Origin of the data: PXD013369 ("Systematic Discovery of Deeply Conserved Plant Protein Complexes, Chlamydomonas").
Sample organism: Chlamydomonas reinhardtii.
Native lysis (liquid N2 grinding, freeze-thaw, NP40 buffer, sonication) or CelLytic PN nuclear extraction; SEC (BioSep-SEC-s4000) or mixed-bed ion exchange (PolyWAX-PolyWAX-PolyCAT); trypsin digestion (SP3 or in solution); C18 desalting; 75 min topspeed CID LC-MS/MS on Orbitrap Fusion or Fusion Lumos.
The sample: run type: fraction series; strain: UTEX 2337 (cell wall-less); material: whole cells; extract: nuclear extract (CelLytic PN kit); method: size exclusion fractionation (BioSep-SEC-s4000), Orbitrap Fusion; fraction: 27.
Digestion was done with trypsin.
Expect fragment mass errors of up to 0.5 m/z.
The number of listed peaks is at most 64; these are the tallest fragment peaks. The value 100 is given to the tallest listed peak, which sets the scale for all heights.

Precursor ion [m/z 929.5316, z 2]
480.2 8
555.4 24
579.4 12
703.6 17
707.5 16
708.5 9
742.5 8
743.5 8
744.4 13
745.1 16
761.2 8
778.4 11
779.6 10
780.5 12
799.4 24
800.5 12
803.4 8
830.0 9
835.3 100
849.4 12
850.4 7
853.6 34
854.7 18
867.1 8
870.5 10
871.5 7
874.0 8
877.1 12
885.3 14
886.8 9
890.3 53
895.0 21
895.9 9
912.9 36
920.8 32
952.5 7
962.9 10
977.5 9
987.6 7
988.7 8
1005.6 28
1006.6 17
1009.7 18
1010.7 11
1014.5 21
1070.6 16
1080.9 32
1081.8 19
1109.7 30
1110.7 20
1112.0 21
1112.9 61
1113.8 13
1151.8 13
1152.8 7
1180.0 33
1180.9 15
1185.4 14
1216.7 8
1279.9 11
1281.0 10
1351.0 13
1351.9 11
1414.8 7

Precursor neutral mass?
In daltons, 1857.049, from (m/z − 1.00728) × 2.

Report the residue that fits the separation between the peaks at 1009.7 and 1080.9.
The observed gap, 71.2, agrees with the residue mass of alanine (A), 71.0.

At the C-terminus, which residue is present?
K, lysine.

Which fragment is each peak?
{"853.6": "y(8)", "1080.9": "y(11)", "920.8": "parent-H2O^2", "1005.6": "b(11)", "1081.8": "y(11)+i", "854.7": "y(8)+i", "1009.7": "y(10)", "1006.6": "b(11)+i", "707.5": "b(7)", "1151.8": "y(12)", "1351.0": "y(14)", "849.4": "b(9)", "579.4": "b(6)", "1010.7": "y(10)+i", "1279.9": "y(13)", "1351.9": "y(14)+i", "778.4": "b(8)", "1281.0": "y(13)+i", "708.5": "b(7)+i", "988.7": "b(11)-NH3", "480.2": "a(5)", "1152.8": "y(12)+i", "850.4": "b(9)+i", "987.6": "b(11)-H2O"}

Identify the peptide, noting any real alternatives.
  EAVAHAQAAGVPIVVAINK [99%]